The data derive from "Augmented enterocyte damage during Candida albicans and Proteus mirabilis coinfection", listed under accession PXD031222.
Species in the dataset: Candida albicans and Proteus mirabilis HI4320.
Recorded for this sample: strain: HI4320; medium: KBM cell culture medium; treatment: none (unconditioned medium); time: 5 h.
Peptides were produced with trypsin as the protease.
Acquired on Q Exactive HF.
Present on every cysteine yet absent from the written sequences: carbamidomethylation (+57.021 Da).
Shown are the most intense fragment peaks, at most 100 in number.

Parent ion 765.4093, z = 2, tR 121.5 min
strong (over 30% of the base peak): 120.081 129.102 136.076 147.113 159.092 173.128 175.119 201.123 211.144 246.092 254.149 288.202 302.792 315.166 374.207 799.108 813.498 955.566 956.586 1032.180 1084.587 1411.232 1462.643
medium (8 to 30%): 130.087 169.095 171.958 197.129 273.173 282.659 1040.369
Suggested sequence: TVNMEAANGLAAVLR
Certainty: 90%
Formula: C64H112N20O21S
Error: +0.6 ppm
Explained intensity: 31%
Fragment matches: 173.128 (a2), 175.119 (y1), 201.123 (b2), 288.202 (y2), 315.166 (b3), 813.498 (y8), 955.566 (y10)